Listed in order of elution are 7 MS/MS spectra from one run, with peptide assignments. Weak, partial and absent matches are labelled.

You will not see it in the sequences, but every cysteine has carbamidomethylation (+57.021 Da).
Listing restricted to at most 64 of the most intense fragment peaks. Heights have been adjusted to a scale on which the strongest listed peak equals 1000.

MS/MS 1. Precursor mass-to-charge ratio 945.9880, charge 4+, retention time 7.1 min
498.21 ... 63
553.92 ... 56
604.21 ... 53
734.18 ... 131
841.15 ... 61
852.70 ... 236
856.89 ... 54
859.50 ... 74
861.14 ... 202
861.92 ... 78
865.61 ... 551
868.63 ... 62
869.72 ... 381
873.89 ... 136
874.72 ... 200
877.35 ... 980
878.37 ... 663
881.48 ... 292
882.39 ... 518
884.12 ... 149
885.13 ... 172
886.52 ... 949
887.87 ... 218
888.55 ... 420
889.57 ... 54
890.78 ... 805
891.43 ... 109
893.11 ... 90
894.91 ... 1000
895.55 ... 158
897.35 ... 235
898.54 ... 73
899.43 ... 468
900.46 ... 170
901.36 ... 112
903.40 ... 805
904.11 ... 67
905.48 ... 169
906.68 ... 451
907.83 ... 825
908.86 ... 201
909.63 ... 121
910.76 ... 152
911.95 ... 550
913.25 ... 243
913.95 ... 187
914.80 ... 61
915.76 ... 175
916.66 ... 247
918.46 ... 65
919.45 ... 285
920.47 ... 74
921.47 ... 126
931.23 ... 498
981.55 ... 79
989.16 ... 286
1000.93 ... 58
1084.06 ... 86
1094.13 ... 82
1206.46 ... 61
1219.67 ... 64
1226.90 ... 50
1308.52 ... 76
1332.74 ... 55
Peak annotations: no ion series assigned
Assignment: unidentified

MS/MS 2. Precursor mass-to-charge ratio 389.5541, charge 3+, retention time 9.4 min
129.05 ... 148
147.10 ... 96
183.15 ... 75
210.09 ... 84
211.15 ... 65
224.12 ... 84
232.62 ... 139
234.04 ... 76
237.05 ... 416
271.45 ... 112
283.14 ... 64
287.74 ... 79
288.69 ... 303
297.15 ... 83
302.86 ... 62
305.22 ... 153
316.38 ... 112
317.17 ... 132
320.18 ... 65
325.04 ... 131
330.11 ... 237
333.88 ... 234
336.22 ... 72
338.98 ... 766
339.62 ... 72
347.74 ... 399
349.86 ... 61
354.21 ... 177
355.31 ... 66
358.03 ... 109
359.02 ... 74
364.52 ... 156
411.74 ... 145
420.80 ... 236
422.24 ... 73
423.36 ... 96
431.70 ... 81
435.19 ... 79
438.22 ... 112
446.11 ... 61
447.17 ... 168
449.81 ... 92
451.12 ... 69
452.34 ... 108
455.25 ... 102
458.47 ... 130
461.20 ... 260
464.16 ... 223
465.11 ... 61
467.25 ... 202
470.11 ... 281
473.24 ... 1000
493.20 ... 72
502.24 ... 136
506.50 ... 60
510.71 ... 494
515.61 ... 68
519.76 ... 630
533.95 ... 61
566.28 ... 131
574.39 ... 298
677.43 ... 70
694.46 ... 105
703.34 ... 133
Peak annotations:
y1 +K 147.10
y2 +S 234.04
y3 +A 305.22
y5 +PA 473.24
y5++ 237.05
y6 +T 574.39
y6++ 287.74
y7 +E 703.34
y8++ +H 420.80
y9++ +V 470.11
y10++ +V 519.76
b4 464.16
b5++ +E 297.15
b6 +T 694.46
b6++ 347.74
b8++ +PA 431.70
b9++ +A 467.25
b10++ +S 510.71
y1-H2O 129.05
b2-H2O 210.09
b4-NH3 447.17
b4 M+1 465.11
Assignment: KVVHETPAASK
Est. probability: 99%
Also possible: n/a
Share of listed intensity explained: 51%; Cleavages seen: 9 of 10; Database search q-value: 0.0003

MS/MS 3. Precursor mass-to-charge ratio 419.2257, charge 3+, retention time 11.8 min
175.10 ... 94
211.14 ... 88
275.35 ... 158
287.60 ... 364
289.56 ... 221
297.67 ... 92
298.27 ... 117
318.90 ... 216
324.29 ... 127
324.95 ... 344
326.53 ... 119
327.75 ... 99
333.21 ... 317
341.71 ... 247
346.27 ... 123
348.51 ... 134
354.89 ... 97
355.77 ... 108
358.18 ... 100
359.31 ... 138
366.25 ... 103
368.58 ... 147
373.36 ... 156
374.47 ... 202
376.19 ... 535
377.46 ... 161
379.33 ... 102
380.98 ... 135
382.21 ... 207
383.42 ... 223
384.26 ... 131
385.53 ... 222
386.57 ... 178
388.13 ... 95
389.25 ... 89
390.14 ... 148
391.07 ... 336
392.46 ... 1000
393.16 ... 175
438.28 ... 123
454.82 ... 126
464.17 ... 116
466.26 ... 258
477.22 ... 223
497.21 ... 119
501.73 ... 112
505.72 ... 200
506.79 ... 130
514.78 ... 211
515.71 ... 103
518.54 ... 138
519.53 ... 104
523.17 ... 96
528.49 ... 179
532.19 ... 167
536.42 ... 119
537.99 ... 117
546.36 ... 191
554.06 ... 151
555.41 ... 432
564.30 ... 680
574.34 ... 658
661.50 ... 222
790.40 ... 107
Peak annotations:
y4 376.19
y5 +T 477.22
y6 +P 574.34
y6++ 287.60
y8 +ES 790.40
y9++ +H 464.17
y10++ +T 514.78
y11++ +V 564.30
b4 466.26
b5++ +E 298.27
b6++ +S 341.71
b7++ +P 390.14
b11++ 555.41
y4-H2O 358.18
b2-NH3 211.14
a4 438.28
Assignment: KVTHESPTTGAK
Est. probability: 99%
Also possible: n/a
Share of listed intensity explained: 35%; Cleavages seen: 9 of 11; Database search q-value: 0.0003

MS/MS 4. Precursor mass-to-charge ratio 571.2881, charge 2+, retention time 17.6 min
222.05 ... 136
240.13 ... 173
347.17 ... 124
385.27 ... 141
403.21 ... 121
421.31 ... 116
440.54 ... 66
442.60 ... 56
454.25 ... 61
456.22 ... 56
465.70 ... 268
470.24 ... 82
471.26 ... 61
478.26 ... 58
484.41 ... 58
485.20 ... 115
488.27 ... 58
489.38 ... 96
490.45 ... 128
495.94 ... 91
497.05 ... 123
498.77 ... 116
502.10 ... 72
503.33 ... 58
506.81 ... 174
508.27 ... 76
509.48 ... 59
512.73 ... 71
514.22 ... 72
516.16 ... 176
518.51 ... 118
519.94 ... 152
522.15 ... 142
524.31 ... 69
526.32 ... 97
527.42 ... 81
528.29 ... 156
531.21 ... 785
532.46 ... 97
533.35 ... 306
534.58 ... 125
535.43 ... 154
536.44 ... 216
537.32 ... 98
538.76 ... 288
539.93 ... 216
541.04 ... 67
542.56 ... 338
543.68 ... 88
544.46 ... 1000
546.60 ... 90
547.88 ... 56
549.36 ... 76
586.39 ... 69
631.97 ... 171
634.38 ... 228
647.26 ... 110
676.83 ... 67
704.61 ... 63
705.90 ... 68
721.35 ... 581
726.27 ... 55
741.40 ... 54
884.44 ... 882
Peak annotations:
y3 +AEK 347.17
y5 +SV 533.35
y6 +T 634.38
y7 +S 721.35
y8 +Y 884.44
y9++ +K 506.81
b3 +EKY 421.31
b4 +S 508.27
b2-H2O 240.13
b3-H2O 403.21
Assignment: EKYSTSVAEK
Est. probability: 99%
Also possible: n/a
Share of listed intensity explained: 27%; Cleavages seen: 6 of 9; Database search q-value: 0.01

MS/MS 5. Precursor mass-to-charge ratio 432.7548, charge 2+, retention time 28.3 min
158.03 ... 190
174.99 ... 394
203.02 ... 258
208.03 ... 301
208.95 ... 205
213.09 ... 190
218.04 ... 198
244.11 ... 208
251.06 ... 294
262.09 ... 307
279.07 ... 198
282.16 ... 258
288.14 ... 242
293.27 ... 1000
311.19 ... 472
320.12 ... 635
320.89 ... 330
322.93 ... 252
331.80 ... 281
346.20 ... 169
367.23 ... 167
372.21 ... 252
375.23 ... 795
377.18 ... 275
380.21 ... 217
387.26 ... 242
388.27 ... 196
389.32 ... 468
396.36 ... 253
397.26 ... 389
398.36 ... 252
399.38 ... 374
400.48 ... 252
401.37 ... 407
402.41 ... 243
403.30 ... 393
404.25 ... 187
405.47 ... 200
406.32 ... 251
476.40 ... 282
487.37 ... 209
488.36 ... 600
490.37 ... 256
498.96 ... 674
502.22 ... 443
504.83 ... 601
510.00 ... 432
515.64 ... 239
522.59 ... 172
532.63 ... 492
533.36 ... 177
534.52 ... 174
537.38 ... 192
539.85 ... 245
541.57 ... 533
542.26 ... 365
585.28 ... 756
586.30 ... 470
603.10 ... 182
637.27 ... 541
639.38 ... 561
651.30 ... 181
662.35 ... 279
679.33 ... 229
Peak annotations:
y1 +R 174.99
y2 +L 288.14
y3 +I 401.37
y4 +T 502.22
y5 +H 639.38
y5++ 320.12
y1-NH3 158.03
b2-H2O 208.03
b3-NH3 346.20
Assignment: QPHTILR
Est. probability: 45%
Also possible: RGYVKNK, probability 15%; another sequence or form, probability 40%
More than one sequence is compatible with the scan.

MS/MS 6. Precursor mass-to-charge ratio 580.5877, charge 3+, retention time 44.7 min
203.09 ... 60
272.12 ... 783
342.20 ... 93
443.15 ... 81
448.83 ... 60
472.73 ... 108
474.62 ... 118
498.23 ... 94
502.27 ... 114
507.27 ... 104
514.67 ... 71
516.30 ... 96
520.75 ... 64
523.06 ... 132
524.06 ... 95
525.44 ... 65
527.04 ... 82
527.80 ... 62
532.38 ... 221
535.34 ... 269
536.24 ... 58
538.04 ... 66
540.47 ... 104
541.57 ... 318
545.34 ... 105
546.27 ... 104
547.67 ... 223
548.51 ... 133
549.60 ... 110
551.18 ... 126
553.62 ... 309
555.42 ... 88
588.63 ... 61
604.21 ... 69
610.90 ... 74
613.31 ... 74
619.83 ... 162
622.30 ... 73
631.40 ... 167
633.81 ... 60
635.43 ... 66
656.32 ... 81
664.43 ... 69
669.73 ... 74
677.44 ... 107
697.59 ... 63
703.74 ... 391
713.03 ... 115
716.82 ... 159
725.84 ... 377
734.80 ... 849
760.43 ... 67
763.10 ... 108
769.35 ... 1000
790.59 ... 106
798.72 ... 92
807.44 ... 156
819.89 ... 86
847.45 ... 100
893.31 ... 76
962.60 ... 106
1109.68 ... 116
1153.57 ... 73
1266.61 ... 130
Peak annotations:
y2 +PR 272.12
y4 +DD 502.27
y5 +E 631.40
y7 +DF 893.31
y9 +ME 1153.57
y11++ +DR 713.03
y12++ +L 769.35
y13++ +T 819.89
b2 +TT 203.09
b7 847.45
b8 +D 962.60
b9 +F 1109.68
b9++ 555.42
b10++ +E 619.83
b11++ +D 677.44
b12++ +D 734.80
y5-H2O 613.31
b8-H2O++ 472.73
b10-H2O++ 610.90
b12-H2O++ 725.84
Assignment: TTLDRMEDFEDDPR
Est. probability: 99%
Also possible: n/a
Share of listed intensity explained: 47%; Cleavages seen: 10 of 13; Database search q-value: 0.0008

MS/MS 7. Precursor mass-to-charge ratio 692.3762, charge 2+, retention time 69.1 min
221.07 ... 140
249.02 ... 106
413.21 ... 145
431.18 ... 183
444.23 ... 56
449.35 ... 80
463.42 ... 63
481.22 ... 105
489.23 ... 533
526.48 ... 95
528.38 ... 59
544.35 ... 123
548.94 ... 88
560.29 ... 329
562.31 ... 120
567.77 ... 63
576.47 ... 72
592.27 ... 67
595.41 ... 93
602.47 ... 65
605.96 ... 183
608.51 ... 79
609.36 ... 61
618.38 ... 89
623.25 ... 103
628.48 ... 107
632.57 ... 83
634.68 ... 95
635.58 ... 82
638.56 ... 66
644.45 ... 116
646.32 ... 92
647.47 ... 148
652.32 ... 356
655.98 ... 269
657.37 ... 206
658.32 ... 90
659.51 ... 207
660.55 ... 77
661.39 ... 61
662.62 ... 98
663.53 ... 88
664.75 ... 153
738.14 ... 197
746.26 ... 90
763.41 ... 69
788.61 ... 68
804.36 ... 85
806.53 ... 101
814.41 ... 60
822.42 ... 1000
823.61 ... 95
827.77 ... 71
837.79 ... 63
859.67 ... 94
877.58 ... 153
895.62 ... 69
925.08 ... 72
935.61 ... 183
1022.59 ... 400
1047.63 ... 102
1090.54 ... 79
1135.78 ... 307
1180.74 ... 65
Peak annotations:
y5 489.23
y6 +A 560.29
y7 +V 659.51
y8 +Y 822.42
y9 +I 935.61
y10 +S 1022.59
y11 +L 1135.78
b2 +TF 249.02
b4 +LS 449.35
b5 +I 562.31
b8 +YVA 895.62
b11 +GLD 1180.74
b4-H2O 431.18
b5-H2O 544.35
b7-H2O 806.53
b10-H2O 1047.63
a2 221.07
y7 M+1 660.55
y8 M+1 823.61
Assignment: TFLSIYVAGLDGK
Est. probability: 99%
Also possible: n/a
Share of listed intensity explained: 47%; Cleavages seen: 8 of 12; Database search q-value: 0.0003

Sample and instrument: Organisms in this study: Mus musculus and Rattus norvegicus. The sample: material: brain membrane fraction; treatment: affinity purification with anti-CAC1A; method: Orbitrap Elite, CID top10. The digesting enzyme was trypsin. Acquired with CID fragmentation. Fragments were measured at unit resolution, so match them within 0.5 m/z.